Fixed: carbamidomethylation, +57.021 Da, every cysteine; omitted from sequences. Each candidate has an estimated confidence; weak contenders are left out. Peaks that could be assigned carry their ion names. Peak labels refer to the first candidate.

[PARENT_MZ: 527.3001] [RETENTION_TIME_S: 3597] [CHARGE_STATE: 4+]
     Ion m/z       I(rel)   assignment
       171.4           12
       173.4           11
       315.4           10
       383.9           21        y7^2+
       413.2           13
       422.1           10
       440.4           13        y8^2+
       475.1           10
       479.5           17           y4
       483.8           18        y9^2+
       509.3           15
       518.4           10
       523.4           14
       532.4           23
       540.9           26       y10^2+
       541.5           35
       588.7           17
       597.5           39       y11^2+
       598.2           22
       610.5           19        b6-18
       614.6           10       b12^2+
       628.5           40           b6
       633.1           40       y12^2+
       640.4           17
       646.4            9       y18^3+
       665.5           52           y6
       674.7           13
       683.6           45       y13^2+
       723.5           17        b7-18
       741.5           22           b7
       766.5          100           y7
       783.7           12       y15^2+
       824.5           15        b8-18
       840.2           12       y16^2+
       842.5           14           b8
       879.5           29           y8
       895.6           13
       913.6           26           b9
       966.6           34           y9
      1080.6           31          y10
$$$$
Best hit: AVEKLSITALNSLTGEFKGK
Estimated probability: 0.99
Not ruled out: n/a
Modifications: none | Theoretical neutral mass: 2105.1732 Da | Precursor error: -0.9 ppm | Cleavages seen: 13 of 19 | From protein: Creatine kinase M-type (CKM, A0A6J0T6F6) | Position in protein: 153-172 | Protein's organism: Pogona vitticeps | Observed mass: 2105.171 Da

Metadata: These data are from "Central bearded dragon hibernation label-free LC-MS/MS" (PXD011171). The sample was sourced from Pogona vitticeps. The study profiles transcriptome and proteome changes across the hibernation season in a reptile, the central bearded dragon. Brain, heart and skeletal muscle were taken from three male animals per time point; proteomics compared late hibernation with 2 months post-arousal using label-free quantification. Cleaved with trypsin. Instrument = Orbitrap Fusion Lumos. Expect fragment mass errors of up to 0.5 m/z.